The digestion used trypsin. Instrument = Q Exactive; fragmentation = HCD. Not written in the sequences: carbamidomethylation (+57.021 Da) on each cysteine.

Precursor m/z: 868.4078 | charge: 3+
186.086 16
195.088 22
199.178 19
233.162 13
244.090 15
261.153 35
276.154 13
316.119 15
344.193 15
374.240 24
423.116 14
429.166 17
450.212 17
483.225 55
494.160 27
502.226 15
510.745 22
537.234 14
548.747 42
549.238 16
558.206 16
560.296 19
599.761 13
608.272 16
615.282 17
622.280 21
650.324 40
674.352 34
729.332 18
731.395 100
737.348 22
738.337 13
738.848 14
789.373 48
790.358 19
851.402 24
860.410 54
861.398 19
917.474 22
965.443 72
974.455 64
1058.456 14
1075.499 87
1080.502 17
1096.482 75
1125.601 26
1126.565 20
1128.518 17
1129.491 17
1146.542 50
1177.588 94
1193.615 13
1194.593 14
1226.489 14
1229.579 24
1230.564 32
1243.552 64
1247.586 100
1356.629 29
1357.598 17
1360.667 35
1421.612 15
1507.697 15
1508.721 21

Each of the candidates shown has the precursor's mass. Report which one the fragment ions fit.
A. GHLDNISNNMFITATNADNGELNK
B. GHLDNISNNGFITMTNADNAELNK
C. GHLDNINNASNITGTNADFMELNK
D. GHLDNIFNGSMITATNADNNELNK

A, peptide GHLDNISNNMFITATNADNGELNK. Count the b and y ions that match: 20 for A, 9 for B, 5 for C and 5 for D.

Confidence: 99%
Peak annotations: 186.09 = internal NA, 195.09 = b2, 261.15 = y2, 374.24 = y3, 483.23 = b9(2+), 548.75 = b10(2+), 622.28 = b11(2+), 650.32 = b6, 674.35 = y6, 789.37 = y7, 851.40 = b8, 860.41 = y8, 965.44 = b9, 974.46 = y9, 1075.50 = y10, 1096.48 = b10, 1128.52 = y11-H2O, 1146.54 = y11, 1229.58 = y12-H2O, 1230.56 = y12-NH3, 1243.55 = b11, 1247.59 = y12, 1356.63 = b12, 1360.67 = y13